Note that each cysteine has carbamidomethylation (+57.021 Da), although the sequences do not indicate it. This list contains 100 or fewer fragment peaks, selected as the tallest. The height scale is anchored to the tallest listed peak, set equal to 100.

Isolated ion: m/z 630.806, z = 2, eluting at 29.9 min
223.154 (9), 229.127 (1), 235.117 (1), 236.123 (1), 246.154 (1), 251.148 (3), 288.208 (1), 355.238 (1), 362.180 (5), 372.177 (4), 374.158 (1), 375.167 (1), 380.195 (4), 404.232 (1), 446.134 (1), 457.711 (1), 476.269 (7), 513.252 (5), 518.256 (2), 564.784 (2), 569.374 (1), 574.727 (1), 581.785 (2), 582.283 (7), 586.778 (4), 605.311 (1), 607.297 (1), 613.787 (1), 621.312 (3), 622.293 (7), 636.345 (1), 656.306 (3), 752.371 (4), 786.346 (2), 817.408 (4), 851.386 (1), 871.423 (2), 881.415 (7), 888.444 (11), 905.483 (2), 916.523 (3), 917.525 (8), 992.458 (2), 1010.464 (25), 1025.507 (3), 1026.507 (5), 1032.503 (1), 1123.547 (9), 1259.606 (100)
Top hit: HIEEFEVMAR (99%)
Modified residues: none | Formula: C55H85N15O17S | Matched intensity: 33% | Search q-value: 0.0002 | Organism: Caulobacter vibrioides | Neutral mass: 1259.597 Da | Specificity: one end was not made by the enzyme | Order taken from the database: V7-M8, A9-R10
Peak assignments: {"246.154": "y2+ +AR", "476.269": "y4+ +VM", "605.311": "y5+ +E", "752.371": "y6+ +F", "881.415": "y7+ +E", "1010.464": "y8+ +E", "1123.547": "y9+ +I", "251.148": "b2+ +HI", "380.195": "b3+ +E", "656.306": "b5+ +EF", "229.127": "y2-NH3+", "992.458": "y8-H2O+", "362.180": "b3-H2O+", "223.154": "a2+", "622.293": "precursor-NH3++", "372.177": "int. IEE"}

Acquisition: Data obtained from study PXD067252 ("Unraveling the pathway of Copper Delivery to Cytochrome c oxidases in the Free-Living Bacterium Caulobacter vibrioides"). Derived from Caulobacter vibrioides NA1000. The proteins were cleaved with trypsin. Run on timsTOF Pro.